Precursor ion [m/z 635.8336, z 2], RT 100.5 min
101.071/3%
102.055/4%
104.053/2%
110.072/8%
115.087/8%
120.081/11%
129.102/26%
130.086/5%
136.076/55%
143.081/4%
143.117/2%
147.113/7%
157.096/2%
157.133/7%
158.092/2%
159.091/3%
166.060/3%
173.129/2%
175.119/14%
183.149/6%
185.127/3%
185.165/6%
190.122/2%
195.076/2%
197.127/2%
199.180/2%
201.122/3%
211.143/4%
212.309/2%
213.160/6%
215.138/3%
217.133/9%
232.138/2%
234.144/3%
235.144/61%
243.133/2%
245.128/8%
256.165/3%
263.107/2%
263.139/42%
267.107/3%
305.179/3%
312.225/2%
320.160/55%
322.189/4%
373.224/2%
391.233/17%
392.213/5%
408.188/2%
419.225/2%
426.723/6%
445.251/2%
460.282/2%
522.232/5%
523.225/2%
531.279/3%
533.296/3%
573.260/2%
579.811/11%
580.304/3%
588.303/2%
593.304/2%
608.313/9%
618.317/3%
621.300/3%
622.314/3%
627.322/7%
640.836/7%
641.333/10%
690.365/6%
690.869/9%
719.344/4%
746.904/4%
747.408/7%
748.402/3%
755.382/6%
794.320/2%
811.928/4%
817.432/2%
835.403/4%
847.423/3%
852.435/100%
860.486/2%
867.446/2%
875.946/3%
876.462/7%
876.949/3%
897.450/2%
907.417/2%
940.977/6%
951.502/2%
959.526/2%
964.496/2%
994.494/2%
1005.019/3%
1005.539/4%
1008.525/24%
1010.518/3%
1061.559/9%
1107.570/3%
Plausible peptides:
1. YVGVPFYNVGR, 0.99
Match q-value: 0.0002
Organism: Mus musculus
Measured neutral mass: 1269.653 Da
Order not fixed by the main ion series: Y1-V2, N8-V9
Identified fragments: {"y1": 175.119, "y2": 232.138, "y4": 445.251, "y5": 608.313, "y6": 755.382, "y7": 852.435, "y7(2+)": 426.723, "y8": 951.502, "y9": 1008.525, "b2": 263.139, "b3": 320.160, "b4": 419.225, "y1-17": 158.092, "y7-17": 835.403, "b2-18": 245.128, "a2": 235.144, "a4": 391.233, "prec-17(2+)": 627.322, "internal-VG-28": 129.102, "internal-VG": 157.096, "internal-VP": 197.127, "internal-VGV": 256.165, "internal-PFY": 408.188, "internal-PFYN": 522.232, "internal-PFYNV": 621.300, "immonium F": 120.081, "immonium Y": 136.076}

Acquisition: The biological source of the sample is Mus musculus. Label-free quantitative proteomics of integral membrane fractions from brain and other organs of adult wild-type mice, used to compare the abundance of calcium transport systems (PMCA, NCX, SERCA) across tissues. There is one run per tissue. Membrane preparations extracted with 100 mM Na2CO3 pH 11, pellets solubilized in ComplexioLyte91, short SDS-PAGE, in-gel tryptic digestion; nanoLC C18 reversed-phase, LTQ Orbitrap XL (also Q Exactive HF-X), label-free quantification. Sample conditions: genotype: wild type; material: intestine; extract: integral membrane fraction (carbonate-extracted); time: adult. enzyme=trypsin.